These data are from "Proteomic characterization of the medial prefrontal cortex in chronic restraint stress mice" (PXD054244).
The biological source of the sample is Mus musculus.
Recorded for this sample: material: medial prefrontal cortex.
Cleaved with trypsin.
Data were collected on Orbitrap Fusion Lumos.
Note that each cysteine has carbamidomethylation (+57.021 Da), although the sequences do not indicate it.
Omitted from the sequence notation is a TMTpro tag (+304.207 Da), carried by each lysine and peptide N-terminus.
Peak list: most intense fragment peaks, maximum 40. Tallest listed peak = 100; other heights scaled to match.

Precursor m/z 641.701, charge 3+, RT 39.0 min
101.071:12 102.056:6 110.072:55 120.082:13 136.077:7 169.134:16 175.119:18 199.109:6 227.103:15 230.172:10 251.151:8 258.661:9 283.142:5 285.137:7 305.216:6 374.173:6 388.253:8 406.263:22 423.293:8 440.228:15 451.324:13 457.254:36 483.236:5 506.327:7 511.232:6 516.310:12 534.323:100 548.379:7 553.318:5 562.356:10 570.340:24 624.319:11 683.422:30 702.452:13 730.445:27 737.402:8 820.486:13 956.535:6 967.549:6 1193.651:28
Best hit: TQPVPEFHLLPGQR, 99%
Mods: only the fixed ones
Monoisotopic mass: 1922.0699 Da
Intensity explained: 85%
Measured neutral mass: 1922.081 Da
Order not fixed by the main ion series: P3-V4, P5-E6, P11-Q13
Explained peaks:
101.071	immonium Q
102.056	immonium E
110.072	immonium H
120.082	immonium F
175.119	y1
199.109	int PE-28
227.103	int PE
251.151	int HL
283.142	int PGQ
285.137	int FH
305.216	tag ion
374.173	int PEF
406.263	b1
440.228	y4-17
457.254	y4
506.327	a2
511.232	int PEFH
516.310	b2-18
534.323	b2
553.318	y5-17
570.340	y5
624.319	int PEFHL
683.422	y6
702.452	a4
730.445	b4
737.402	int PEFHLL
820.486	y7
956.535	b6
967.549	y8
1193.651	y10